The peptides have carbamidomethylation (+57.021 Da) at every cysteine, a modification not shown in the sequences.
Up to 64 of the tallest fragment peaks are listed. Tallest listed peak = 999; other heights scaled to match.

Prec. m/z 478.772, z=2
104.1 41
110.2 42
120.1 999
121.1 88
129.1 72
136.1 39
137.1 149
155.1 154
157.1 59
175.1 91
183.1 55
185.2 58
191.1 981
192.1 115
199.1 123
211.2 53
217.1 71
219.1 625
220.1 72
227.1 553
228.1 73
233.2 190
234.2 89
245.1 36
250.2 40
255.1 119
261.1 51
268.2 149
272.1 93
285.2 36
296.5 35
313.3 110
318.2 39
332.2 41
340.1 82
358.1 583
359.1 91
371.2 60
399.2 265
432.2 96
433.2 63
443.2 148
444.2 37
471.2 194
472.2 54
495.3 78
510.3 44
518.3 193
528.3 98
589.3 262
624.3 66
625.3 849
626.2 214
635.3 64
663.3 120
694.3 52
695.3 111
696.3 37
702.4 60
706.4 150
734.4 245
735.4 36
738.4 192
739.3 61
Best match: AFIPEMLK[Label:13C(6)15N(2)], 99%
Chemical formula: C39[13C]6H73N7[15N]2O11S
Bonds covered: 7 of 7
Source protein: Nuclear respiratory factor 1 (NRF1, Q16656)
Position in protein: 207-214
Organism: Homo sapiens
Residues the ladder does not order: none
Fragment assignments: 155.1 y1 +K[Label:13C(6)15N(2)]; 268.2 y2 +L; 399.2 y3 +M; 528.3 y4 +E; 625.3 y5 +P; 313.3 y5++; 738.4 y6 +I; 443.2 y7++ +F; 219.1 b2 +AF; 332.2 b3 +I; 137.1 y1-H2O; 250.2 y2-H2O; 510.3 y4-H2O; 191.1 a2; 104.1 immonium M; 120.1 immonium F; 626.2 y5 isotope; 739.3 y6 isotope

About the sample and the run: The sample analysed here came from Homo sapiens. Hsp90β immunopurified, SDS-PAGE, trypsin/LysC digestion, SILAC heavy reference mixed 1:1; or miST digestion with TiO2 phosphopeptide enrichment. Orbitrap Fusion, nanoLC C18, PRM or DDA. Mass spectrometer used: Orbitrap Fusion. Fragment tolerance: 0.5 m/z.